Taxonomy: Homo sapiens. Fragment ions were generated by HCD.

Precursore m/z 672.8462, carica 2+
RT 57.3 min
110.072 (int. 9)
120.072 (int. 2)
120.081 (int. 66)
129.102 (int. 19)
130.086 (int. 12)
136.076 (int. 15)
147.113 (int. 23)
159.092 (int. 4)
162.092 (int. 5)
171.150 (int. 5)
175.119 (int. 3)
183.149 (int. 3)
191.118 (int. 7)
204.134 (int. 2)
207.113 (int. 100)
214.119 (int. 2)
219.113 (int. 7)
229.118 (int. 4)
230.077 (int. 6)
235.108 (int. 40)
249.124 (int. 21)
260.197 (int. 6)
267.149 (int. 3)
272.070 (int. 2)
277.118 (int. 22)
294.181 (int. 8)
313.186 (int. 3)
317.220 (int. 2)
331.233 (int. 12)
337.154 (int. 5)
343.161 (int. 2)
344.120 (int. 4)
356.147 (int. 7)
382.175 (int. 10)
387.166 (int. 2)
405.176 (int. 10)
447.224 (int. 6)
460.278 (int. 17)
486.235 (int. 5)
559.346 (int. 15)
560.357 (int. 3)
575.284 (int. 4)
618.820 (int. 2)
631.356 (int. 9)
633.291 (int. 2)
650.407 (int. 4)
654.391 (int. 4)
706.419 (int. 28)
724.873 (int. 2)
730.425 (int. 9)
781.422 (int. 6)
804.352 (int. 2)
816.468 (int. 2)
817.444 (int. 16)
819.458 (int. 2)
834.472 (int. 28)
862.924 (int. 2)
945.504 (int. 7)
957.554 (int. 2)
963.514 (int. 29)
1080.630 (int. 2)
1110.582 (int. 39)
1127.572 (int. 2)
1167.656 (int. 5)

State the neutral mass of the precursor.
1343.678 Da, obtained as 2 × (m/z − 1.00728).

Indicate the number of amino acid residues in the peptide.
It contains 11 residues.

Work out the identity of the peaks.
  147.113 y_1 +K
  260.197 y_2 +I
  331.233 y_3 +A
  460.278 y_4 +E
  559.346 y_5 +V
  706.419 y_6 +F
  834.472 y_7 +Q
  963.514 y_8 +E
  1110.582 y_9 +F
  235.108 b_2 +SF
  382.175 b_3 +F
  129.102 y_1-H2O
  130.086 y_1-NH3
  816.468 y_7-H2O
  817.444 y_7-NH3
  945.504 y_8-H2O
  207.113 a_2
  229.118 int(VE)
  249.124 int(FE-CO)
  277.118 int(FE)
  387.166 int(FEQ-H2O)
  405.176 int(FEQ)
  447.224 int(FVEA)
  120.081 immonium F

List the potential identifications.
SFFEQFVEAIK (high, 99%)

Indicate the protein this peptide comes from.
Rho GTPase-activating protein 15 (ARHGAP15, Q53QZ3), residues 370 to 380.